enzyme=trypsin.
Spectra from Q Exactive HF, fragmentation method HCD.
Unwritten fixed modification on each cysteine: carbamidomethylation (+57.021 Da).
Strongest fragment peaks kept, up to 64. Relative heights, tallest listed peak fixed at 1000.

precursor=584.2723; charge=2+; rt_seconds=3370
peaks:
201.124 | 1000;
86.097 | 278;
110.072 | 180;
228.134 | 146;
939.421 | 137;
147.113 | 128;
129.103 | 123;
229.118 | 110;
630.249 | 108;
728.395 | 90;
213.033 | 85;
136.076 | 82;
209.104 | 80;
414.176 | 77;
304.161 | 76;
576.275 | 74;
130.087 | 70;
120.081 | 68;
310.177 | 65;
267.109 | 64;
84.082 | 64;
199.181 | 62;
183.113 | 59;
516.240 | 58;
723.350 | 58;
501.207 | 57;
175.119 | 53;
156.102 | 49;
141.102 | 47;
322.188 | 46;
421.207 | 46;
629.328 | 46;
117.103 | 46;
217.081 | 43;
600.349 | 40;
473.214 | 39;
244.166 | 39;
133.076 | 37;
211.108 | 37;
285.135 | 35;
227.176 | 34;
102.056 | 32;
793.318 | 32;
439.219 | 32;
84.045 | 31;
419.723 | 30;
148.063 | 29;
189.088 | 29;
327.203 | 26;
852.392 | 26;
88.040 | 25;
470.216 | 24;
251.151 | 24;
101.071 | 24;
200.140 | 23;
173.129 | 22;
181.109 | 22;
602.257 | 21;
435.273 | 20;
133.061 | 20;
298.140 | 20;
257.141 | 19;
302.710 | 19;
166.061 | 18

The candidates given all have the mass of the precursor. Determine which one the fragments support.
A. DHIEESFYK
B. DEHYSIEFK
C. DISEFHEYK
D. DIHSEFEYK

C fits best. Counting the matched b and y ions gives 2 for A, 1 for B, 9 for C and 6 for D.

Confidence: high
Interpreted peaks: 84.045 is imm E-18, 84.082 is imm K-17, 86.097 is imm L/I, 88.040 is a1, 102.056 is imm E, 110.072 is imm H, 120.081 is imm F, 129.103 is y1-18, 130.087 is y1-17, 136.076 is imm Y, 147.113 is y1, 189.088 is internal SE-28, 201.124 is a2, 211.108 is b2-18, 217.081 is internal SE, 229.118 is b2, 257.141 is internal FH-28, 267.109 is internal HE, 285.135 is internal FH, 298.140 is b3-18, 310.177 is y2, 414.176 is internal EFH, 421.207 is y3-18, 439.219 is y3, 470.216 is y7^2+, 501.207 is internal SEFH, 576.275 is y4, 723.350 is y5, 852.392 is y6, 939.421 is y7